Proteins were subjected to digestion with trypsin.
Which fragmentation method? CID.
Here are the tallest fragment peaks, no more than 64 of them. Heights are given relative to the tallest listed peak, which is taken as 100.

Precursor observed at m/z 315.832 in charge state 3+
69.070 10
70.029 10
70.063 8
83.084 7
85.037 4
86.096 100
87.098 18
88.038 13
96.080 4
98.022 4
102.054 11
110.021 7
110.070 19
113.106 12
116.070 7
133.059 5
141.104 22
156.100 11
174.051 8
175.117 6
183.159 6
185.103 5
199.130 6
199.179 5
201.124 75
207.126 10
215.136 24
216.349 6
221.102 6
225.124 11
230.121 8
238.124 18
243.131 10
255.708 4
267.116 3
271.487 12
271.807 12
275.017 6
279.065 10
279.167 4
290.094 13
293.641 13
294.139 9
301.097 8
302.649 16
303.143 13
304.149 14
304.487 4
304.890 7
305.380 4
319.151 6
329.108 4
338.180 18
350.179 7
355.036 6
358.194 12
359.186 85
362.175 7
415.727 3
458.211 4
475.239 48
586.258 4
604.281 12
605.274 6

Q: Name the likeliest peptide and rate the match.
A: DILEHYR
Estimated probability: 99%

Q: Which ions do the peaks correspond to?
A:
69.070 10 unassigned
70.029 10 unassigned
70.063 8 unassigned
83.084 7 unassigned
85.037 4 unassigned
86.096 100 Imm-L/I
87.098 18 Imm-L/I M+1
88.038 13 a1
96.080 4 unassigned
98.022 4 unassigned
102.054 11 Imm-E
110.021 7 unassigned
110.070 19 Imm-H
113.106 12 unassigned
116.070 7 unassigned
133.059 5 unassigned
141.104 22 unassigned
156.100 11 unassigned
174.051 8 unassigned
175.117 6 y1
183.159 6 unassigned
185.103 5 unassigned
199.130 6 unassigned
199.179 5 unassigned
201.124 75 a2
207.126 10 unassigned
215.136 24 unassigned
216.349 6 unassigned
221.102 6 unassigned
225.124 11 internal LE-H2O
230.121 8 unassigned
238.124 18 y3²⁺
243.131 10 internal LE
255.708 4 unassigned
267.116 3 unassigned
271.487 12 unassigned
271.807 12 unassigned
275.017 6 unassigned
279.065 10 unassigned
279.167 4 unassigned
290.094 13 unassigned
293.641 13 y4-H2O²⁺
294.139 9 unassigned
301.097 8 unassigned
302.649 16 y4²⁺
303.143 13 unassigned
304.149 14 unassigned
304.487 4 unassigned
304.890 7 unassigned
305.380 4 unassigned
319.151 6 unassigned
329.108 4 unassigned
338.180 18 y2
350.179 7 y5-H2O²⁺
355.036 6 unassigned
358.194 12 unassigned
359.186 85 y5²⁺
362.175 7 unassigned
415.727 3 y6²⁺
458.211 4 y3-NH3
475.239 48 y3
586.258 4 unassigned
604.281 12 y4
605.274 6 unassigned

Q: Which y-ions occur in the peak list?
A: y1, y2, y3, y4, y5 and y6.

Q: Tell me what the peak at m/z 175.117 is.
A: m/z 175.117 is identified as y1, representing the last residue (R), charge 1+.